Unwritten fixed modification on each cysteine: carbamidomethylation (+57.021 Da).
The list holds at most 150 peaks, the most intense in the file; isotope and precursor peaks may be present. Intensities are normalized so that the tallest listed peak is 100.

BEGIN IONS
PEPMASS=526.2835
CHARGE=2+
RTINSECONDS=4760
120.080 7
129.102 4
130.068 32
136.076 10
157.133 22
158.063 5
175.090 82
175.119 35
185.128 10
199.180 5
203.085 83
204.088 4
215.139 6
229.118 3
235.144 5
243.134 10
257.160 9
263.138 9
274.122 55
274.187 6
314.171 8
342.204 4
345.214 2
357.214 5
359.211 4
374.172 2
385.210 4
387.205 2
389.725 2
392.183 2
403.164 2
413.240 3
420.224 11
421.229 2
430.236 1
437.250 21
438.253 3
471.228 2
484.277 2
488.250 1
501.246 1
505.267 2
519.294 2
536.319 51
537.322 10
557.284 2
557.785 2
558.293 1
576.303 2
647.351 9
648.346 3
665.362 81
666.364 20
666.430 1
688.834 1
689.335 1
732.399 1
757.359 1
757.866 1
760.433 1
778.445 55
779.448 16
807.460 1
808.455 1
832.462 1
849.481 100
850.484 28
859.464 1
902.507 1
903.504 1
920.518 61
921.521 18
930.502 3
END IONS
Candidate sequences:
1. MAALEVYVR - 0.99
Chemical formula: C47H78N12O13S
Calculated mass: 1050.5532 Da
Explained intensity: 91%
Bonds covered: 8 of 8
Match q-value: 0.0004
Fragment annotation: immonium Y (136.076); AL-CO internal (157.133); a2 (175.090); y1 (175.119); AL internal (185.128); b2 (203.085); b2 isotope (204.088); LE-CO internal (215.139); EV internal (229.118); VY-CO internal (235.144); LE internal (243.134); y2-NH3 (257.160); VY internal (263.138); b3 (274.122); y2 (274.187); ALE internal (314.171); LEV internal (342.204); a4 (359.211); EVY-H2O internal (374.172); AALE internal (385.210); b4 (387.205); y6^2 (389.725); EVY internal (392.183); ALEV internal (413.240); y3-NH3 (420.224); y3-NH3 isotope (421.229); y3 (437.250); y3 isotope (438.253); LEVY internal (505.267); y4-NH3 (519.294); y4 (536.319); y4 isotope (537.322); y5-H2O (647.351); y5 (665.362); y5 isotope (666.364); y6-H2O (760.433); y6 (778.445); y6 isotope (779.448); y7-NH3 (832.462); y7 (849.481); y7 isotope (850.484); y8-H2O (902.507); y8-H2O isotope (903.504); y8 (920.518); y8 isotope (921.521)

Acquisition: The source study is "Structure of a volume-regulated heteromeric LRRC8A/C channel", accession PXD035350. Species in the dataset: Homo sapiens and Mus musculus. Digestion protease: trypsin. The spectra were recorded on Orbitrap Exploris 480.